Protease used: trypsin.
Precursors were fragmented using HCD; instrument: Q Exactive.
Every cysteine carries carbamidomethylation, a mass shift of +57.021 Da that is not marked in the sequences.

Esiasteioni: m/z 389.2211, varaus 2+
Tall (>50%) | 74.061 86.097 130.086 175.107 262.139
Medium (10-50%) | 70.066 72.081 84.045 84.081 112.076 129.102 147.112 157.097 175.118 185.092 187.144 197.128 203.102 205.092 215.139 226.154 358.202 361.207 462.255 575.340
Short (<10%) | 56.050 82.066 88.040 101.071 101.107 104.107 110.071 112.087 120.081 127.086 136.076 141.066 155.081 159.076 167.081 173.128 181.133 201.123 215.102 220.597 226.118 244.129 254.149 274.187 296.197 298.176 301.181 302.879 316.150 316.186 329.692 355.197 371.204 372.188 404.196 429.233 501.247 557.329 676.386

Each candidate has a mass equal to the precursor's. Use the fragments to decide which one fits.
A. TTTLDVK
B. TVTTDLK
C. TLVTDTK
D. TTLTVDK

(D)
b and y ions that find a matching peak: 5 for A, 3 for B, 3 for C and 8 for D.

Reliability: very high, 99%
Fragment ions:
147.112,y1+
262.139,y2+
361.207,y3+
462.255,y4+
575.340,y5+
676.386,y6+
203.102,b2+
316.186,b3+
129.102,y1-H2O+
130.086,y1-NH3+
244.129,y2-H2O+
557.329,y5-H2O+
329.692,y6-H2O++
185.092,b2-H2O+
298.176,b3-H2O+
74.061,a1+
175.107,a2+
173.128,int. TV-CO
187.144,int. TL-CO
197.128,int. TL-H2O
201.123,int. TV
215.102,int. VD
215.139,int. TL
316.150,int. TVD
429.233,int. LTVD
72.081,imm V
84.081,imm K-NH3
86.097,imm L/I
88.040,imm D
101.107,imm K